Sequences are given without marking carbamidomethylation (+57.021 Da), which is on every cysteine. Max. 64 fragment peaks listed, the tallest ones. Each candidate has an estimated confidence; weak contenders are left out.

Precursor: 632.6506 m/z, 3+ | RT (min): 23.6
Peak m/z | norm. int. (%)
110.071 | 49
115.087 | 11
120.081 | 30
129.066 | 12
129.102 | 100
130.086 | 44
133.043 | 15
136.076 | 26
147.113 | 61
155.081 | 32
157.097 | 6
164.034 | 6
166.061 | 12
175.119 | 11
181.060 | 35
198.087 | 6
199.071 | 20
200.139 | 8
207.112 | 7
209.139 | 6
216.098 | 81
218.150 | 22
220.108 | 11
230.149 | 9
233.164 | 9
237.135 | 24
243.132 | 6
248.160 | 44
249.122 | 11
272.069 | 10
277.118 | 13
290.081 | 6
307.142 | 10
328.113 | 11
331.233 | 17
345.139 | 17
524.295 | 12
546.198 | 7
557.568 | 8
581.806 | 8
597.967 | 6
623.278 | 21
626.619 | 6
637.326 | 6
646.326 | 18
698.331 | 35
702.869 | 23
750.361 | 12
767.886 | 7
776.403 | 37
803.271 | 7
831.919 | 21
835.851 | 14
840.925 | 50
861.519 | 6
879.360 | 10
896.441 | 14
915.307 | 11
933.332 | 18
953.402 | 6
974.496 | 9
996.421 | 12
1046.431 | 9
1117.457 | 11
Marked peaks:
147.113: y_1
248.160: y_2
861.519: y_7
524.295: y_9++
581.806: y_10++
646.326: y_11++
702.869: y_12++
776.403: y_13++
840.925: y_14++
216.098: b_2
345.139: b_3
129.102: y_1-H2O
130.086: y_1-NH3
230.149: y_2-H2O
237.135: y_4-NH3++
637.326: y_11-H2O++
767.886: y_13-NH3++
831.919: y_14-H2O++
896.441: y_15-NH3++
198.087: b_2-H2O
199.071: b_2-NH3
328.113: b_3-NH3
243.132: LE internal
249.122: EF-CO internal
277.118: EF internal
120.081: immonium F
Interpretation: SQEFLEDADRKSLETK
Conf.: near certain
PTMs: none
Formula: C80H130N22O31
Calculated mass: 1894.9272 Da
Error: +1.4 ppm
Source protein: Vascular cell adhesion protein 1 (VCAM1, P19320)
Position in protein: 161-176
Observed mass: 1894.930 Da

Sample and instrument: Taxonomy: Homo sapiens. Sample details: material: urine; clinical group: healthy; extract: protein fraction (ultrafiltration retentate, digested); fraction: fraction 7-9; method: LC-MS/MS, Q Exactive. Fragmentation mode: HCD.